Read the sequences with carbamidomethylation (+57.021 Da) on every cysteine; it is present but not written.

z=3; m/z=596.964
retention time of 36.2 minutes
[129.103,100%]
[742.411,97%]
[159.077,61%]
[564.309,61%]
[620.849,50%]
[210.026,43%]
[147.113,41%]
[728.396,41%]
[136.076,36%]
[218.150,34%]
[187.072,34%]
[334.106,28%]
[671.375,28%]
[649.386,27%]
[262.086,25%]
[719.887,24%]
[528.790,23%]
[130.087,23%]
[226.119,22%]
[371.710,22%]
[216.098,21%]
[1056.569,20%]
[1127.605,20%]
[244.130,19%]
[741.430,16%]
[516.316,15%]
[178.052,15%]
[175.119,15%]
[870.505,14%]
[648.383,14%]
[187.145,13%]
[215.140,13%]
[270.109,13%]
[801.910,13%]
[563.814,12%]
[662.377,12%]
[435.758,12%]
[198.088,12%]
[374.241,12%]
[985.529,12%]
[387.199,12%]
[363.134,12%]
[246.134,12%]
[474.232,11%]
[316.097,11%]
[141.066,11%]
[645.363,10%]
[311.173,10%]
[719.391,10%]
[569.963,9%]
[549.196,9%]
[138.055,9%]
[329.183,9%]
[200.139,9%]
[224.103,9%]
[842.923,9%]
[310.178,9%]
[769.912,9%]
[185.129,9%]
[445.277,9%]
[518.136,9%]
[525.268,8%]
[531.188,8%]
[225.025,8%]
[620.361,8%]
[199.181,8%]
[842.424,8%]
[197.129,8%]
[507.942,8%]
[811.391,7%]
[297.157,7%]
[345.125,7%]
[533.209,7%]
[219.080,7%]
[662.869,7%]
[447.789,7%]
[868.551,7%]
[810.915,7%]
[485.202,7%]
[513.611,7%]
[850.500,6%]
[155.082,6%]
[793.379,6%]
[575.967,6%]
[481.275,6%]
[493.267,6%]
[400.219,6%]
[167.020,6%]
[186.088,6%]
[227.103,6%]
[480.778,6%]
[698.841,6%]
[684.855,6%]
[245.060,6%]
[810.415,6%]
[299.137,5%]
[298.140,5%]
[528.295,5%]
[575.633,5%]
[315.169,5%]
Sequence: DAM[Oxidation]NTLAADKPQ[Deamidated]AAGVAK
ID confidence: very strong
Other possibilities: none
PTMs: oxidation on M3 and deamidation on Q12 | Share of listed intensity explained: 71% | Backbone bonds with an ion: 15 of 17 | Source protein: Extrinsic protein in photosystem II (Esi_0099_0089, D8LUC2) | Protein's organism: Ectocarpus siliculosus | Measured neutral mass: 1787.870 Da | Residues whose order the peaks leave open: D1-A2, G15-V16
Peak identities:
129.103: y1-H2O
130.087: y1-NH3
147.113: y1
159.077: a2
185.129: internal LA
187.072: b2
187.145: internal TL-CO
197.129: internal TL-H2O
198.088: internal NT-H2O
200.139: y2-H2O
215.140: internal TL
216.098: internal NT
218.150: y2
219.080: internal AM[Oxidation]
227.103: internal PQ[Deamidated]
244.130: internal DK
262.086: internal M[Oxidation]N
270.109: b3-CH4SO
298.140: internal PQ[Deamidated]A
311.173: internal NTL-H2O
315.169: internal ADK
316.097: b3-H2O
329.183: internal NTL
334.106: b3
345.125: internal M[Oxidation]NT-H2O
363.134: internal M[Oxidation]NT
371.710: y8^2
374.241: y4
400.219: internal NTLA
435.758: y9^2
445.277: y5
485.202: b5-CH4SO
493.267: y10^2
516.316: y6
525.268: internal PQ[Deamidated]AAGV
528.790: y11^2
531.188: b5-H2O
549.196: b5
564.309: y12^2
575.633: prec-CH4SO^3
575.967: prec-CH4SO^3 iso1
620.849: y13^2
645.363: y7
662.377: y14-H2O^2
662.869: y14-NH3^2
671.375: y14^2
719.391: y15-H2O^2
719.887: y15-NH3^2
728.396: y15^2
742.411: y8
769.912: y16-CH4SO^2
801.910: y16^2
870.505: y9
985.529: y10
1056.569: y11
1127.605: y12

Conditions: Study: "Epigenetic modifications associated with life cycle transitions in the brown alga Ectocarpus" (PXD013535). The biological material was derived from Ectocarpus siliculosus. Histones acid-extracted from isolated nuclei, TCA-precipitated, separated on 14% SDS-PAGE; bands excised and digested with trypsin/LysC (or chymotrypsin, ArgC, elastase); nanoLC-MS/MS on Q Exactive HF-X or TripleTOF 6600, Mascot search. The sample: strain: Ec32; material: histones from isolated nuclei; extract: acid-extracted histones, SDS-PAGE gel band, protease digest. Protein digestion was performed with trypsin. Acquisition: HCD on Q Exactive HF-X.